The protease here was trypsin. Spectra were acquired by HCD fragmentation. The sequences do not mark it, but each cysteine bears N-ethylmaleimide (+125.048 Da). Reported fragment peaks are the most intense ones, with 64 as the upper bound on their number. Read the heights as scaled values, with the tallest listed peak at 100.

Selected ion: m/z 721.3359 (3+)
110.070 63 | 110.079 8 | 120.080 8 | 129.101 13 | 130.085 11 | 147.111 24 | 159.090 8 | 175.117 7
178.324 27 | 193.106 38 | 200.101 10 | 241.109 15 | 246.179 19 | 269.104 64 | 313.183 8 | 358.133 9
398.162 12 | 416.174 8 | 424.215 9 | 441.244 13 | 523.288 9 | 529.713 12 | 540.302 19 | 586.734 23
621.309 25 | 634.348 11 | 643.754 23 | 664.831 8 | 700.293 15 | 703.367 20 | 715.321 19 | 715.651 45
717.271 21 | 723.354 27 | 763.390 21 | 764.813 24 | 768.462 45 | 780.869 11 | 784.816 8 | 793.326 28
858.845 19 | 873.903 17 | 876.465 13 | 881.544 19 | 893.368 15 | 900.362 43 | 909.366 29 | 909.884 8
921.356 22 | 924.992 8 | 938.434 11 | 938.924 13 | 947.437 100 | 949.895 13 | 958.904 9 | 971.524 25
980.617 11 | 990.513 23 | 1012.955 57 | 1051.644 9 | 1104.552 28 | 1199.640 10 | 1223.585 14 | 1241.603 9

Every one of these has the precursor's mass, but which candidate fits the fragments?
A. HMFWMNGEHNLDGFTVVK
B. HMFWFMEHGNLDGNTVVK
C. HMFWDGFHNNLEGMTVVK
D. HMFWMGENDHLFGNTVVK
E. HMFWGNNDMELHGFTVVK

HMFWDGFHNNLEGMTVVK, choice C.

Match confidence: 0.99
Fragment matches:
* 110.070 = immonium H
* 120.080 = immonium F
* 129.101 = y1-H2O
* 130.085 = y1-NH3
* 147.111 = y1
* 159.090 = immonium W
* 241.109 = a2
* 246.179 = y2
* 269.104 = b2
* 398.162 = b3-H2O
* 416.174 = b3
* 529.713 = b8++
* 586.734 = b9++
* 621.309 = y11++
* 634.348 = y6
* 643.754 = b10++
* 700.293 = b11++
* 715.321 = precursor-H2O+++
* 715.651 = precursor-NH3+++
* 717.271 = b5
* 723.354 = y13++
* 763.390 = y7
* 764.813 = b12++
* 780.869 = y14++
* 784.816 = b13-NH3++
* 793.326 = b13++
* 858.845 = b14++
* 873.903 = y15++
* 876.465 = y8
* 893.368 = a7
* 900.362 = b15-H2O++
* 909.366 = b15++
* 921.356 = b7
* 938.434 = y16-H2O++
* 938.924 = y16-NH3++
* 947.437 = y16++
* 949.895 = b16-H2O++
* 958.904 = b16++
* 990.513 = y9
* 1012.955 = y17++
* 1104.552 = y10
* 1241.603 = y11